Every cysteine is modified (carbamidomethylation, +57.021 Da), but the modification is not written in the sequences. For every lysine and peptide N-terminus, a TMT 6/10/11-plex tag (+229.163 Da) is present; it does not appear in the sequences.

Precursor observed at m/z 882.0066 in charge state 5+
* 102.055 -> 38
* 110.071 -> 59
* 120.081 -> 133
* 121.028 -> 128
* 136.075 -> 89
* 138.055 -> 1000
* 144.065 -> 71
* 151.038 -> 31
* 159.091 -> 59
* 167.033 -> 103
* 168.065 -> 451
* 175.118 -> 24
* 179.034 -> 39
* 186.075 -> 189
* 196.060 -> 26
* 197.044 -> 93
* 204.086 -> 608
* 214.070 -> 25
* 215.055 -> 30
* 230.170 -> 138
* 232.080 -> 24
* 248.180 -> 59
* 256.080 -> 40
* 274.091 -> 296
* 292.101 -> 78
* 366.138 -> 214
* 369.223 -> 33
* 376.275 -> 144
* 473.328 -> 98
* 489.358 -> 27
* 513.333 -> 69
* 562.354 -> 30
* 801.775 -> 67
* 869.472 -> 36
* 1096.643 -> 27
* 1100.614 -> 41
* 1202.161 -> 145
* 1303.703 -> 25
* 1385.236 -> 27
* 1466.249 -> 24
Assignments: no ion series assigned
Best candidate: no peptide assigned

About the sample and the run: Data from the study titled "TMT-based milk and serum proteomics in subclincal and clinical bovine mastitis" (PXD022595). Sample species: Bos taurus. The sample: material: serum. The enzyme used for digestion was trypsin. Spectra were acquired on Q Exactive.